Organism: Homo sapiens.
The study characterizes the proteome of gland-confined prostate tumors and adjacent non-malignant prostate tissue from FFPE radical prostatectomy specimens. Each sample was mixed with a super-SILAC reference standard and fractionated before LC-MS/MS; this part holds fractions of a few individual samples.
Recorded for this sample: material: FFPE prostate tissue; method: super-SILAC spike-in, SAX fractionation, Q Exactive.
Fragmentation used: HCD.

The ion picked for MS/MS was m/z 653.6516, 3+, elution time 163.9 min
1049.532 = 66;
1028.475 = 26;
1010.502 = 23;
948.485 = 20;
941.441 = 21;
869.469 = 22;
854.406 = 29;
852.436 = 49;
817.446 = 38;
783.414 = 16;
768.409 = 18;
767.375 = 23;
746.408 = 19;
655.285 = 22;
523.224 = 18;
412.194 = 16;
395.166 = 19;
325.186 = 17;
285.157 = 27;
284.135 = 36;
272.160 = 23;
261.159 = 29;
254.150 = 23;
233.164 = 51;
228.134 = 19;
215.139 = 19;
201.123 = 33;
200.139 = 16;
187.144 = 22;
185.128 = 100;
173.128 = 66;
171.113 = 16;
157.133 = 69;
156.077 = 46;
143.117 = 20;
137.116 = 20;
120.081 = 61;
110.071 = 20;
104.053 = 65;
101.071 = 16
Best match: LASLMNLGMSSSLNQQGAH [0.99]
Modified residues: none | Formula: C80H135N25O28S2 | Monoisotopic mass: 1957.9350 Da | Error: -1.0 ppm | Share of listed intensity explained: 59% | Protein match: Matrin-3 (MATR3, P43243) | Position in protein: 52-70 | Species: Homo sapiens | Precursor neutral mass: 1957.933 Da | Order not shown by the fragments: L1-A2, L4-M9, L13-Q15, G17-A18
Identified fragments: 156.08 y1 +H, 284.14 y3 +GA, 412.19 y4 +Q, 767.38 y7 +LNQ, 854.41 y8 +S, 941.44 y9 +S, 1028.48 y10 +S, 185.13 b2 +LA, 272.16 b3 +S, 395.17 y4-17, 523.22 y5-17, 254.15 b3-18, 157.13 a2, 143.12 LG-28 internal, 171.11 LG internal, 173.13 SL-28 internal, 200.14 NL-28 internal, 201.12 SL internal, 228.13 NL internal, 285.16 NLG internal, 101.07 immonium Q, 104.05 immonium M, 110.07 immonium H